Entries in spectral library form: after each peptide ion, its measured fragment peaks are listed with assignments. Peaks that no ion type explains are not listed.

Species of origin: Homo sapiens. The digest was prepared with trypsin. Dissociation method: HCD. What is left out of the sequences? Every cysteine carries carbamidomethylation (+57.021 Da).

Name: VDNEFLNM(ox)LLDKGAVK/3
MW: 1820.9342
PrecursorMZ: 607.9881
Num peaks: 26
102.055 271 imm. E
120.081 999 imm. F
129.102 863 y1-H2O
130.086 313 y1-NH3
147.113 469 y1
187.108 374 a2
215.102 302 b2
228.133 109 internal-GAV
246.181 172 y2
329.144 63 b3
356.229 59 y4-H2O
359.120 214 internal-DNE
374.240 189 y4
375.169 79 internal-LNM(ox)
391.160 162 internal-NEF
502.335 284 y5
520.807 62 y10-CH4SO^2+
552.809 125 y10^2+
617.361 189 y6
730.445 177 y7
843.539 132 y8
926.562 98 y9-CH4SO
990.559 72 y9
1040.608 153 y10-CH4SO
1104.609 110 y10
1153.694 61 y11-CH4SO
Probability correct: 0.99

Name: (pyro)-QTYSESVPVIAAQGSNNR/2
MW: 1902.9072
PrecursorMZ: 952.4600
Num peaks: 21
101.071 110 imm. Q
102.055 90 imm. E
112.087 42 imm. R-NH3
136.076 590 imm. Y
175.119 212 y1
185.092 40 a2
213.088 26 b2
286.103 293 internal-SES-H2O
304.112 33 internal-SES
358.141 46 b3-H2O
376.148 86 b3
435.186 36 a4
445.171 191 b4-H2O
463.181 211 b4
547.258 42 y5
574.211 99 b5-H2O
661.237 42 b6-H2O
746.347 121 y7
817.386 266 y8
930.475 121 y9
1126.595 999 y11
Probability correct: 0.99